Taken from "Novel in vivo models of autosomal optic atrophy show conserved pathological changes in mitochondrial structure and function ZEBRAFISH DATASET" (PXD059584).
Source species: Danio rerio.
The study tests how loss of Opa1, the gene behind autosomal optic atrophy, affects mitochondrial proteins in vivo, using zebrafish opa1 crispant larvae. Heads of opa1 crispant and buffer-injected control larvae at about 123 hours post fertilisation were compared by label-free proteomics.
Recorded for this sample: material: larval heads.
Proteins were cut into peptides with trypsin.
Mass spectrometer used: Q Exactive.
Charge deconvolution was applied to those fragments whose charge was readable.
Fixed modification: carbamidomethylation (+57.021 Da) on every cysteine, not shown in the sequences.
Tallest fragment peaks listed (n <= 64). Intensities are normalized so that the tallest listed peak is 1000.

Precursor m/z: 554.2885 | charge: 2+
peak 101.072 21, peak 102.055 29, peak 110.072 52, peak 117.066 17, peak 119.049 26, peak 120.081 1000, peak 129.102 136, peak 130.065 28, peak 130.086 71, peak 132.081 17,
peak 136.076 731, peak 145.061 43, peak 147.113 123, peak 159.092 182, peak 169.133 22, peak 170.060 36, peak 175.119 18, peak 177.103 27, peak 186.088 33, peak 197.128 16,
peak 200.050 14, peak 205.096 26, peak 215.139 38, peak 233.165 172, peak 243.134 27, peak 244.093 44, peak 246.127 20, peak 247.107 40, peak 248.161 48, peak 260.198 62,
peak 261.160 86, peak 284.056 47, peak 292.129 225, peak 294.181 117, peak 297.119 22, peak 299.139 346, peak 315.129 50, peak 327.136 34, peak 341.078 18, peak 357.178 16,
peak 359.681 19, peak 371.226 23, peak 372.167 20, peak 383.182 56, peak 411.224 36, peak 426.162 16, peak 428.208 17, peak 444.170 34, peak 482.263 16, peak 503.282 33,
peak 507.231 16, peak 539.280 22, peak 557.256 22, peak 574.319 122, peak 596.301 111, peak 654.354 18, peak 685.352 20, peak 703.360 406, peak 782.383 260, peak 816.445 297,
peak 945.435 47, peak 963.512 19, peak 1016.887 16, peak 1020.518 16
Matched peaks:
imm. E 102.06
a2 117.07
imm. F 120.08
y1-H2O 129.10
y1-NH3 130.09
b2 145.06
y1 147.11
internal-GF-CO 177.10
internal-AN 186.09
internal-GF 205.10
internal-IE-CO 215.14
internal-FI-CO 233.17
internal-IE 243.13
internal-NE 244.09
y2 260.20
internal-FI 261.16
b3 292.13
internal-EAN-H2O 297.12
internal-EAN 315.13
internal-NEL 357.18
y3-H2O 371.23
internal-EANE 444.17
y8++ 482.26
y4 503.28
y5 574.32
y6-H2O 685.35
y6 703.36
y7 816.45
y8 963.51
Top hit: SGFIEANELK
Reliability: 99%
PTMs: none
Elemental formula: C49H78N12O17
Mass error: +1.5 ppm
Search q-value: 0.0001
From protein: Calretinin (calb2a, Q6PC44)
Species: Danio rerio
Neutral mass: 1106.562 Da
Residues whose order the peaks leave open: S1-G2, N7-E8